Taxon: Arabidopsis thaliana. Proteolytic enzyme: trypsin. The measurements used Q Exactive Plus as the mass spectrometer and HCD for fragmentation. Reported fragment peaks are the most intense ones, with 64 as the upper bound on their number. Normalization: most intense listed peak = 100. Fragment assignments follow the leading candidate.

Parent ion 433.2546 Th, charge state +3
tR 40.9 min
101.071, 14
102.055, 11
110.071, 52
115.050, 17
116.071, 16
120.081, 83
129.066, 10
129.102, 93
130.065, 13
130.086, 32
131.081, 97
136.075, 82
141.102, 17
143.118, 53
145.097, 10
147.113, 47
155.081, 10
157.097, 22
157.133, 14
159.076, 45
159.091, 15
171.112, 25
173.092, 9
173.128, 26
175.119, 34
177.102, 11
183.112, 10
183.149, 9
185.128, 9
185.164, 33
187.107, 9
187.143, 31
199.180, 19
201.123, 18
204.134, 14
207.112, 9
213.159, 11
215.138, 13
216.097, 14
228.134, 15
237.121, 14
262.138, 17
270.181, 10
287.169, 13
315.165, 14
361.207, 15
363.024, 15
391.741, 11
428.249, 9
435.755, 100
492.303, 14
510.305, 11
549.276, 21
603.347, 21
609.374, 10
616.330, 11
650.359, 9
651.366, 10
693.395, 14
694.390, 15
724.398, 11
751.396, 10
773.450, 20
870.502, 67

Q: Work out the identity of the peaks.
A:
129.102 → y1-H2O+
130.086 → y1-NH3+
131.081 → a2+
147.113 → y1+
159.076 → b2+
216.097 → b3+
228.134 → AGV internal
262.138 → y2+
270.181 → GVL internal
287.169 → a4+
315.165 → b4+
361.207 → y3+
428.249 → b5+
435.755 → y7++
510.305 → PGIK[+114.0429] internal
603.347 → y4+
609.374 → PGIK[+114.0429]V internal
724.398 → PGIK[+114.0429]VD internal
773.450 → y6+
870.502 → y7+

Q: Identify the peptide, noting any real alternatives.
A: SAGVLPGIK[+114.0429]VDK
Posterior probability: 0.99
Other candidates: none

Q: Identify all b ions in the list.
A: b2, b3, b4 and b5.

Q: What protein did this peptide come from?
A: Fructose-bisphosphate aldolase 6, cytosolic (FBA6, Q9SJQ9), residues 95 to 106.

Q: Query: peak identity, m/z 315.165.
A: m/z 315.165 = b4+; the first 4 residues (SAGV), charge 1+.

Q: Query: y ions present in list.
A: y1, y2, y3, y4, y6 and y7.